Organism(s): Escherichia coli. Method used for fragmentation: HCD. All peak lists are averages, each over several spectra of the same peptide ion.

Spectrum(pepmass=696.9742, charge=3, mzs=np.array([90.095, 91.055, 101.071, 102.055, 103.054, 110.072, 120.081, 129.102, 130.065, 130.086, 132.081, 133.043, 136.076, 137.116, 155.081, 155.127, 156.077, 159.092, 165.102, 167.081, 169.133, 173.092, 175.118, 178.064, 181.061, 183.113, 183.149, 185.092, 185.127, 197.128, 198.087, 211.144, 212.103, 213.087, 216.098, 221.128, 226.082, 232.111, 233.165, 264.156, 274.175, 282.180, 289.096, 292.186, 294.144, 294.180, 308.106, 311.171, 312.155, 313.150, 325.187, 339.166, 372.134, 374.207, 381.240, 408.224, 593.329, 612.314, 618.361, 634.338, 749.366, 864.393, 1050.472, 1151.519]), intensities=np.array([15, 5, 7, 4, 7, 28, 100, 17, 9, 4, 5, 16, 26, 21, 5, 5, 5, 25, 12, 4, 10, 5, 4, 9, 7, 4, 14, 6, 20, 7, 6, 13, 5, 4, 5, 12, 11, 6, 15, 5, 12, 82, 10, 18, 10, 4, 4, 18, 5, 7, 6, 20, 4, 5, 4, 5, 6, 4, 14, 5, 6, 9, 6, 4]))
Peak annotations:
130.09,y1
232.11,y4-NH3++
226.08,b2-NH3
339.17,b3-NH3
101.07,a1
102.06,immonium E
110.07,immonium H
120.08,immonium F
133.04,immonium C(cam)
159.09,immonium W
Candidates:
1. QNLATFC(cam)QTWDDENVHK(-nh3) (60%)
2. other (40%)